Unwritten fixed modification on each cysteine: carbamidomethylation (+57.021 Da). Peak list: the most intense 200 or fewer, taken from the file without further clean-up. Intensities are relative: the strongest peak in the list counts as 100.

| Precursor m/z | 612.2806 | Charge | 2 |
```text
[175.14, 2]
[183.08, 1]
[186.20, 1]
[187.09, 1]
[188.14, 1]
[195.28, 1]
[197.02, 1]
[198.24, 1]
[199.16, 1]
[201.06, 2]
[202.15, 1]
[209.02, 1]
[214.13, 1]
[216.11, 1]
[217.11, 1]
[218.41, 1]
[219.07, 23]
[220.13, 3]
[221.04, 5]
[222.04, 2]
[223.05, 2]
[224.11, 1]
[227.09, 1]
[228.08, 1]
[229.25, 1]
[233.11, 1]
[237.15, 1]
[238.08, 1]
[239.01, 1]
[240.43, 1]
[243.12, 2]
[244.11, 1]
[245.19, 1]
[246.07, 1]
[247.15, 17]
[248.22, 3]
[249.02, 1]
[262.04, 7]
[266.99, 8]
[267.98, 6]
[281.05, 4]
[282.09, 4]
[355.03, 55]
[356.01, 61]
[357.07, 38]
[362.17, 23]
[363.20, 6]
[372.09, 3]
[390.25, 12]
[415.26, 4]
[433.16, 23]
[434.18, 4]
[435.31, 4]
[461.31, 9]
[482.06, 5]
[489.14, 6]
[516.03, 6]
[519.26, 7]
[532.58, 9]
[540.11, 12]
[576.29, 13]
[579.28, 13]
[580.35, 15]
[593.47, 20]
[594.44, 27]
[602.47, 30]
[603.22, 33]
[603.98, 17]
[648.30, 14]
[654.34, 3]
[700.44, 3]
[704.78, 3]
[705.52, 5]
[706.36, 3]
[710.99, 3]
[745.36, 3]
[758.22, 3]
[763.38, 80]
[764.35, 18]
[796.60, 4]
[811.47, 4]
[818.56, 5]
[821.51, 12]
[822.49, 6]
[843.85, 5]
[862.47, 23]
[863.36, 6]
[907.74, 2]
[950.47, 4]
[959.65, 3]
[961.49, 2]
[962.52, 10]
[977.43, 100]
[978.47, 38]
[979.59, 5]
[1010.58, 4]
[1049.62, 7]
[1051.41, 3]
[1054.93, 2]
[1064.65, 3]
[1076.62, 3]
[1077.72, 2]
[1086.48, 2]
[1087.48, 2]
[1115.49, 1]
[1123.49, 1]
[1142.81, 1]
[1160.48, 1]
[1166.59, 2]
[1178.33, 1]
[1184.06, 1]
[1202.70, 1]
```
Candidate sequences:
* FVDVDEEQSR (0.99)
Modified residues: none; Molecular formula: C51H78N14O21; Mass error: +0.0 ppm; Bond coverage: 9 of 9; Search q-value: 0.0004
What each peak is: 219.07 is a2, 247.15 is b2, 262.04 is y2, 362.17 is b3, 363.20 is b3 isotope, 390.25 is y3, 461.31 is b4, 519.26 is y4, 576.29 is b5, 603.22 is parent-H2O^2, 648.30 is y5, 745.36 is y6-H2O, 763.38 is y6, 764.35 is y6 isotope, 862.47 is y7, 863.36 is y7 isotope, 962.52 is b8, 977.43 is y8, 978.47 is y8 isotope, 1049.62 is b9, 1076.62 is y9, 1077.72 is y9 isotope

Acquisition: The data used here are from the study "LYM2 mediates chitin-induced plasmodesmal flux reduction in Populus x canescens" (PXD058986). Source organism: Populus tremula x Populus alba. The study asks whether poplar LYM2 paralogs and PcLYM2-2 splice variants are made as proteins and bind chitin. Leaf protein extracts of soil-grown grey poplar were enriched on chitin magnetic beads, and the pull-downs were separated by SDS-PAGE, digested in-gel and analysed by LC-MS/MS; there is no control group. Proteolysis: trypsin. The mass spectrometer was LTQ Orbitrap Velos. Fragment tolerance: 0.5 m/z.